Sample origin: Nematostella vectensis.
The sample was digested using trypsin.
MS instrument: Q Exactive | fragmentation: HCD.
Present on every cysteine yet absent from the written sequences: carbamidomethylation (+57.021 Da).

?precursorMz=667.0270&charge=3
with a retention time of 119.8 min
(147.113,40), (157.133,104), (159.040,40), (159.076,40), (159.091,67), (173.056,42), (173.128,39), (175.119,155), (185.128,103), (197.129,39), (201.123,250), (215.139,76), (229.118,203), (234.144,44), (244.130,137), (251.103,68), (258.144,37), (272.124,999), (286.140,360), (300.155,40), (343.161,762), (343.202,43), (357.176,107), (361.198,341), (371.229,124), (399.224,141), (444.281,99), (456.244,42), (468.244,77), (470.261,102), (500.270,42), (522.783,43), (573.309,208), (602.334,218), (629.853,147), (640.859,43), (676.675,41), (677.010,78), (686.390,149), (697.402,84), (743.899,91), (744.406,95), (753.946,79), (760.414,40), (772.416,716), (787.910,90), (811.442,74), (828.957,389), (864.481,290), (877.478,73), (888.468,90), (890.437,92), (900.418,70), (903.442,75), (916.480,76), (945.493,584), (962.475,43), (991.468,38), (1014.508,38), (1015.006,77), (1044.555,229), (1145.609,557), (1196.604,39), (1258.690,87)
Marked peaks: 147.11 y1 | 157.13 internal IA-CO | 159.04 b1 | 173.06 internal GD | 173.13 internal TV-CO | 185.13 internal IA | 197.13 internal IT-H2O | 201.12 internal TV | 215.14 internal IT | 229.12 internal DL | 234.14 y2 | 244.13 a2 | 258.14 internal TVG | 272.12 b2 | 286.14 internal LGD | 343.16 b3 | 357.18 internal ALGD | 371.23 internal ITVG | 399.22 internal LGDL | 444.28 y4 | 456.24 b4 | 522.78 y9 2+ | 573.31 y10 2+ | 629.85 y11 2+ | 686.39 y12 2+ | 743.90 y13 2+ | 744.41 y13 2+ isotope | 760.41 y6 | 772.42 y14 2+ | 828.96 y15 2+ | 864.48 y16 2+ | 888.47 y7 | 945.49 y8 | 1044.56 y9 | 1145.61 y10 | 1258.69 y11
Putative IDs: {"[+43.0058]-DIALGDLITVGQCRPLSK": "85%"}
PTMs: carbamylation on the N-terminus | Chemical formula: C85H147N25O28S | Mass error: +1.2 ppm | Matched intensity: 77% | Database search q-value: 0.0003 | Species: Nematostella vectensis | Neutral mass: 1998.059 Da | Order not shown by the fragments: C13-R14, P15-L16